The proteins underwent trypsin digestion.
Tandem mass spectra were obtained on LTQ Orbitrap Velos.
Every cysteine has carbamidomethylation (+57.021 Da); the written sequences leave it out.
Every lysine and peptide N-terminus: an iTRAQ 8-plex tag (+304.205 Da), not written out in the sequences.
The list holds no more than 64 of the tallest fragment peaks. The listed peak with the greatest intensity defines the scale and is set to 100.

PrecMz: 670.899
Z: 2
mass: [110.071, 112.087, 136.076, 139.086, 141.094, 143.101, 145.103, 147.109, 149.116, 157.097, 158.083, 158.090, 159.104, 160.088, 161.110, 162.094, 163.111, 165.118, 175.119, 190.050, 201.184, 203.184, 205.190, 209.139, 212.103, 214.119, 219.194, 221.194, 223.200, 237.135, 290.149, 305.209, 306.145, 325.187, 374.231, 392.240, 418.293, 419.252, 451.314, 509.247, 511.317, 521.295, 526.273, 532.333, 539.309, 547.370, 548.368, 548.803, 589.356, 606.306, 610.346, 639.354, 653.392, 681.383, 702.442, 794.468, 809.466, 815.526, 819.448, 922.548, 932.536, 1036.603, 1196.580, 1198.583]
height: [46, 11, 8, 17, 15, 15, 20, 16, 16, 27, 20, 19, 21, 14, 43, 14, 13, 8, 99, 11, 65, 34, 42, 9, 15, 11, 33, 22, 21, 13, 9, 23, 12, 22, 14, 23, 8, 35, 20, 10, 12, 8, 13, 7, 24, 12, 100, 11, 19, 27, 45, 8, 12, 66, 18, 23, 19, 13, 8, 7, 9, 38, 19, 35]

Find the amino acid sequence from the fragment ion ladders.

For the precursor at m/z 670.899 in charge state 2+, the neutral mass is 1339.783 Da.

We read the y series from the C-terminus, starting from water plus a proton (19.018):
y1 175.119: +156.101 = R
y2 290.149: +115.030 = D
y4 526.273: +236.124 = a mass that would fit H + V
y5 639.354: +113.081 = L/I
y7 809.466: +170.112 = a mass that would fit A + V, or G + L/I
y8 922.548: +113.082 = L/I
Subtracting the last y ion from MH+: 418.24 = N with the terminal +304.21

b series read N-terminus first; origin at a proton (1.007):
b1 419.252: +418.245 = N with the terminal +304.21
b2 532.333: +113.081 = L/I
b3 589.356: +57.023 = G
b4 702.442: +113.086 = L/I
b5 815.526: +113.084 = L/I

What the steps support is NLGLL(236.124 Da)DR; they leave the rest open. Leu and Ile weigh the same, so both are written L.

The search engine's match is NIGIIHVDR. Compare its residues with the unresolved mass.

Gap 236.124 -> HV (236.127)
The peptide's calculated mass is 1339.788 Da.

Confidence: firm, 99%
Fragment matches:
110.071: imm H
112.087: imm R-NH3
158.090: y1-NH3
175.119: y1
290.149: y2
305.209: cleaved tag
419.252: b1
509.247: y4-NH3
526.273: y4
532.333: b2
589.356: b3
639.354: y5
702.442: b4
809.466: y7
815.526: b5
922.548: y8